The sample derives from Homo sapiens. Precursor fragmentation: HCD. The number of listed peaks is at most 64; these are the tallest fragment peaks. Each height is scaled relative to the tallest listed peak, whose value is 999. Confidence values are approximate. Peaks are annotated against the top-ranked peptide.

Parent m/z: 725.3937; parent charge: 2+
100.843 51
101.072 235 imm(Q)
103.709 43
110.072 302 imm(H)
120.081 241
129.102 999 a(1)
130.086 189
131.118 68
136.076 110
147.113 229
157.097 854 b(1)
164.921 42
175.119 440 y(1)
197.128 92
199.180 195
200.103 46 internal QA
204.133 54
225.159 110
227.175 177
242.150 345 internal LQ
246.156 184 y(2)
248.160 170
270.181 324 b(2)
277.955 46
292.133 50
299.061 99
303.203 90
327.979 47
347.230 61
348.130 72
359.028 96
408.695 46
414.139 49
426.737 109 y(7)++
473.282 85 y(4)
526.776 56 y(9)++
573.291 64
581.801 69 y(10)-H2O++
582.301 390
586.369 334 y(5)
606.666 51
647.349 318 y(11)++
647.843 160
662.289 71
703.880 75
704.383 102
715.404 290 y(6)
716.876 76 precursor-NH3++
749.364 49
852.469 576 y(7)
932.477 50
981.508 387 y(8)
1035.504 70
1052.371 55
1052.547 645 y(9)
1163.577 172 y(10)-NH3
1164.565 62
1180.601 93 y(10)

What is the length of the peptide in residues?
The peptide is 12 residues long.

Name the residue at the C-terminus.
Residue: arginine (R).

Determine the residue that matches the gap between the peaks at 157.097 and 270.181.
Observed 113.084, residue mass 113.084, matched to leucine or isoleucine (L/I).

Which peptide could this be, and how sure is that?
1) [Carbamyl]-ILQAEHELNLAR - 99%